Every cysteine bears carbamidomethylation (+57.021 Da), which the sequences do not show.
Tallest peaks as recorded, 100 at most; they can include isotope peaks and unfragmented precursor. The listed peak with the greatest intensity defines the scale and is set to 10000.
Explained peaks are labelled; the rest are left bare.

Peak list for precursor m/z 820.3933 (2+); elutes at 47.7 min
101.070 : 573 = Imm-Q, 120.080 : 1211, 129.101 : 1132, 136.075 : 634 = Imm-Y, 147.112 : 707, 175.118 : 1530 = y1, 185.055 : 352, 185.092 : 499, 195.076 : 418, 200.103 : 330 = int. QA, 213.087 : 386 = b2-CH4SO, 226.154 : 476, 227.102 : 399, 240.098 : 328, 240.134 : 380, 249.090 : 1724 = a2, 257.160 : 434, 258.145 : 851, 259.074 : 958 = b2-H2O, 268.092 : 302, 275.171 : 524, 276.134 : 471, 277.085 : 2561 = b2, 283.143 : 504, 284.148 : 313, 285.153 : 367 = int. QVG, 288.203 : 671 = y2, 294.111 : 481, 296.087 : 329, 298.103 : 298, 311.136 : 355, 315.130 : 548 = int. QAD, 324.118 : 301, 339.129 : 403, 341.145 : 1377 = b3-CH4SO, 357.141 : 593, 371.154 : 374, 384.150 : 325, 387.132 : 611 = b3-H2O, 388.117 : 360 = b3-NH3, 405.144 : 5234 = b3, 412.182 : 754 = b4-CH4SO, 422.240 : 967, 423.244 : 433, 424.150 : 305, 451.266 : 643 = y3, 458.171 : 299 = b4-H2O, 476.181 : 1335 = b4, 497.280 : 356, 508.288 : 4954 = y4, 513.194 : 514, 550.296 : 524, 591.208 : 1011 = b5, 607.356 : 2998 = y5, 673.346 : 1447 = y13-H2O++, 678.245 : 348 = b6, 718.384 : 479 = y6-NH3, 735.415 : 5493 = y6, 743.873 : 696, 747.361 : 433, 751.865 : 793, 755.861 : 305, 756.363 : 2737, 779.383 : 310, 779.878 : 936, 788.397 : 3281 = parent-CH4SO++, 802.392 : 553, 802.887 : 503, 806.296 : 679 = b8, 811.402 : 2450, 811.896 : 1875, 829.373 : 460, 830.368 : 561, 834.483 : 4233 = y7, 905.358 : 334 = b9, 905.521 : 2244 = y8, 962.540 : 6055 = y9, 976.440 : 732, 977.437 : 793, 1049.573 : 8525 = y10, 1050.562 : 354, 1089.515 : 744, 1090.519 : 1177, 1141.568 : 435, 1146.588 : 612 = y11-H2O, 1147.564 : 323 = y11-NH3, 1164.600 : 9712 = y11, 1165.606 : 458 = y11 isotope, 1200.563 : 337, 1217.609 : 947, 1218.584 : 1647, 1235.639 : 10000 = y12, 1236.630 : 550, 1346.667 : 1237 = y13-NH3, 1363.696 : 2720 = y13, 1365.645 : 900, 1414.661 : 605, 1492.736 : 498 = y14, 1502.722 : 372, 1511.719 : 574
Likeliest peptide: M[+15.9949]EQADSGAVQVGYIR
Match confidence: 99%
Molecular formula: C68H110N20O25S; Calculated mass: 1638.7672 Da; Precursor error: +3.0 ppm; Protein match: C-terminal processing peptidase (KIW84_071701, A0A9D4VIZ7); Residues: 274-288; Species: Pisum sativum; Observed mass: 1638.772 Da

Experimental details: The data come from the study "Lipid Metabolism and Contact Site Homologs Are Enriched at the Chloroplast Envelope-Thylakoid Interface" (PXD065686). Material from Lathyrus oleraceus was analysed. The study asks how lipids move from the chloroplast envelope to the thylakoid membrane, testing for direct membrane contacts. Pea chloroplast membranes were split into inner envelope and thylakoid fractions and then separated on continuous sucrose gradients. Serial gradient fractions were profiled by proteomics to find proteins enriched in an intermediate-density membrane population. The sample: material: chloroplast membrane fraction; extract: sucrose gradient membrane fraction, in-gel tryptic digest. The proteins underwent trypsin digestion. Spectra were acquired on Orbitrap Eclipse.